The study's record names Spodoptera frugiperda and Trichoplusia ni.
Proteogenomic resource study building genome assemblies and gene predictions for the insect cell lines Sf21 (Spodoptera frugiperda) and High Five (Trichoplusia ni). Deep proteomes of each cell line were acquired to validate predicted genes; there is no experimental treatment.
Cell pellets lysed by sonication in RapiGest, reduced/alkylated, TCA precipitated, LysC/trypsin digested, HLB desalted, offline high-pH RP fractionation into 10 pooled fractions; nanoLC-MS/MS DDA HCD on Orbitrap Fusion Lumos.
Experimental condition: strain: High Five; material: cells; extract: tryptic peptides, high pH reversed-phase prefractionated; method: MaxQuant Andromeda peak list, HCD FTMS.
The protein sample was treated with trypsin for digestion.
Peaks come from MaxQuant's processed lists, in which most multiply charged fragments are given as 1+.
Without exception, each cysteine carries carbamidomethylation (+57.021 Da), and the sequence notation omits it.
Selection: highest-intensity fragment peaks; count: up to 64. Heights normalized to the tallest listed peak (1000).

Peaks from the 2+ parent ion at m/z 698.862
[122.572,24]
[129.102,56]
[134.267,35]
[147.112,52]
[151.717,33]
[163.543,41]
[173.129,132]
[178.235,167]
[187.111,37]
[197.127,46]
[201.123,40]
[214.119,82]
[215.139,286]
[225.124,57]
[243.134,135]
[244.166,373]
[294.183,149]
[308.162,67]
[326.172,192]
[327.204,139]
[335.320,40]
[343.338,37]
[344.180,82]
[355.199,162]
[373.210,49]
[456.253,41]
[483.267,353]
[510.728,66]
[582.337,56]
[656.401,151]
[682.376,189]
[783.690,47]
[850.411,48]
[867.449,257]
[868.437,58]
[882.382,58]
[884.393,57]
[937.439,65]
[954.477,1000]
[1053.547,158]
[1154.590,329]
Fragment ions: [(173.129, "internal TV-28"), (197.127, "internal VP"), (201.123, "internal TV"), (214.119, "internal NV"), (215.139, "a2"), (225.124, "b2-18"), (243.134, "b2"), (326.172, "b3-18"), (344.180, "b3"), (483.267, "y4"), (582.337, "y5"), (850.411, "y8-17"), (867.449, "y8"), (954.477, "y9"), (1053.547, "y10"), (1154.590, "y11")]
Plausible peptides: {"EITVSGNNVPRPN": "near certain, 99%"}
Modified residues: none | Theoretical neutral mass: 1395.7106 Da | From protein: RNA helicase (LOC113496527, A0A7E5VTW0) | Protein's organism: Trichoplusia ni | Precursor neutral mass: 1395.709 Da | Specificity: one end was not made by the enzyme | Order not fixed by the main ion series: E1-I2, G6-N8, P10-N13